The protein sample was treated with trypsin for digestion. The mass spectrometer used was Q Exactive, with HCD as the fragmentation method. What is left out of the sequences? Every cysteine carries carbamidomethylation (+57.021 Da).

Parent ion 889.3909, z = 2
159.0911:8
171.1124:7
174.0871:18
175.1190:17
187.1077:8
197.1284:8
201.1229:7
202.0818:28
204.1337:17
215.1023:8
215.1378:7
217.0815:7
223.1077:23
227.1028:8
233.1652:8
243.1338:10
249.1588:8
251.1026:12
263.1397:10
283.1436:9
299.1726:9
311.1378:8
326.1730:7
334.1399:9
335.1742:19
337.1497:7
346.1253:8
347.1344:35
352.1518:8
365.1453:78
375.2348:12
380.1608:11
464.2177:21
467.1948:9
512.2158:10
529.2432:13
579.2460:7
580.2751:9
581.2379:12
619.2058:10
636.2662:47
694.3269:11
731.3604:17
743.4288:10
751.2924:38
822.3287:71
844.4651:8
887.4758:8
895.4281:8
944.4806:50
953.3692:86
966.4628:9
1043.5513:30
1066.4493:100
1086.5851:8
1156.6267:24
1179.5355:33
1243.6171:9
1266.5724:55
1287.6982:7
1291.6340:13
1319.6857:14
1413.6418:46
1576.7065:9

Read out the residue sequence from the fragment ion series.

Converting the precursor at m/z 889.3909 (2+) to neutral mass gives 1776.767 Da.

The y series is read from the C-terminus and starts from water plus a proton (19.018):
y2 204.1337: +185.1159 = a mass that would fit G + K
y3 335.1742: +131.0405 = M
y4 464.2177: +129.0435 = E
y5 579.2460: +115.0283 = D
y6 636.2662: +57.0202 = G
y7 751.2924: +115.0262 = D
y8 822.3287: +71.0363 = A
y9 953.3692: +131.0405 = M
y10 1066.4493: +113.0801 = L/I
y11 1179.5355: +113.0862 = L/I
y12 1266.5724: +87.0369 = S
y13 1413.6418: +147.0694 = F
y14 1576.7065: +163.0647 = Y
Last y -> MH+ (whole peptide): 201.07 = a mass that would fit N + S

Starting from a proton (1.007), the b series reads from the N-terminus:
b2 202.0818: +201.0745 = a mass that would fit N + S
b3 365.1453: +163.0635 = Y
b4 512.2158: +147.0705 = F

Reading, N- to C-terminus: [201.0745]YFSLLMADGDEM[185.1159] (unresolved stretches are given as masses). Any L could be I.

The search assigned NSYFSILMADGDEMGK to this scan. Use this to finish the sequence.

The gap of 201.0745 is NS, calculated 201.075.
The gap of 185.1159 is GK, calculated 185.116.
Its calculated mass is 1776.770 Da, and the precursor gives 1776.767.

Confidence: almost certain, 99%
Matched peaks: 204.1337 -> y2, 335.1742 -> y3, 464.2177 -> y4, 579.2460 -> y5, 636.2662 -> y6, 751.2924 -> y7, 822.3287 -> y8, 953.3692 -> y9, 1066.4493 -> y10, 1179.5355 -> y11, 1266.5724 -> y12, 1413.6418 -> y13, 1576.7065 -> y14, 202.0818 -> b2, 365.1453 -> b3, 512.2158 -> b4, 187.1077 -> y2-NH3, 347.1344 -> b3-H2O, 581.2379 -> b5-H2O, 694.3269 -> b6-H2O, 174.0871 -> a2, 337.1497 -> a3, 201.1229 -> internal-SI, 223.1077 -> internal-SY-CO, 251.1026 -> internal-SY, 283.1436 -> internal-YF-CO, 311.1378 -> internal-YF
Probable co-eluting peptide: ESELYLVGNLEENLR (2+, m/z 889.45): 175.1190 -> y1, 217.0815 -> b2, 346.1253 -> b3, 944.4806 -> y8, 1043.5513 -> y9, 1156.6267 -> y10